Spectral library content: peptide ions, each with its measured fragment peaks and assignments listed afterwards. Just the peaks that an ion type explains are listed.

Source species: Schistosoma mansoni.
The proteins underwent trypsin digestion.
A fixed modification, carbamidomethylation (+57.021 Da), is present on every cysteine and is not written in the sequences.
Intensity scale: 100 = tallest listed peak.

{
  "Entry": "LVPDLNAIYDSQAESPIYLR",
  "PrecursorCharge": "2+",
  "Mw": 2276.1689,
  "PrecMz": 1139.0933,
  "peaks": [
  {"MZ": 175.119, "rel_int": 18, "annotation": "y1+"},
  {"MZ": 183.150, "rel_int": 5, "annotation": "internal PI-CO"},
  {"MZ": 185.092, "rel_int": 7, "annotation": "internal SP"},
  {"MZ": 185.165, "rel_int": 7, "annotation": "a2+"},
  {"MZ": 197.129, "rel_int": 5, "annotation": "internal VP"},
  {"MZ": 200.139, "rel_int": 3, "annotation": "internal LN-CO"},
  {"MZ": 201.124, "rel_int": 5, "annotation": "internal DL-CO"},
  {"MZ": 211.144, "rel_int": 6, "annotation": "internal PI"},
  {"MZ": 213.087, "rel_int": 25, "annotation": "internal PD"},
  {"MZ": 213.160, "rel_int": 4, "annotation": "b2+"},
  {"MZ": 216.097, "rel_int": 2, "annotation": "internal SQ"},
  {"MZ": 228.134, "rel_int": 5, "annotation": "internal LN"},
  {"MZ": 229.118, "rel_int": 4, "annotation": "internal DL"},
  {"MZ": 271.176, "rel_int": 3, "annotation": "y2-NH3+"},
  {"MZ": 288.203, "rel_int": 4, "annotation": "y2+"},
  {"MZ": 298.176, "rel_int": 4, "annotation": "internal SPI"},
  {"MZ": 326.171, "rel_int": 20, "annotation": "internal PDL"},
  {"MZ": 414.198, "rel_int": 3, "annotation": "internal DLNA"},
  {"MZ": 440.212, "rel_int": 15, "annotation": "internal PDLN"},
  {"MZ": 451.264, "rel_int": 6, "annotation": "y3+"},
  {"MZ": 511.251, "rel_int": 32, "annotation": "internal PDLNA"},
  {"MZ": 624.338, "rel_int": 10, "annotation": "internal PDLNAI"},
  {"MZ": 661.407, "rel_int": 11, "annotation": "y5+"},
  {"MZ": 748.435, "rel_int": 24, "annotation": "y6+"},
  {"MZ": 877.478, "rel_int": 5, "annotation": "y7+"},
  {"MZ": 948.515, "rel_int": 15, "annotation": "y8+"},
  {"MZ": 1058.555, "rel_int": 4, "annotation": "y9-H2O+"},
  {"MZ": 1076.579, "rel_int": 5, "annotation": "y9+"},
  {"MZ": 1163.603, "rel_int": 47, "annotation": "y10+"},
  {"MZ": 1261.600, "rel_int": 2, "annotation": "y11-NH3+"},
  {"MZ": 1278.632, "rel_int": 36, "annotation": "y11+"},
  {"MZ": 1441.695, "rel_int": 100, "annotation": "y12+"},
  {"MZ": 1625.814, "rel_int": 11, "annotation": "y14+"},
  {"MZ": 1739.848, "rel_int": 10, "annotation": "y15+"}
]
}
Confidence: confident, 99%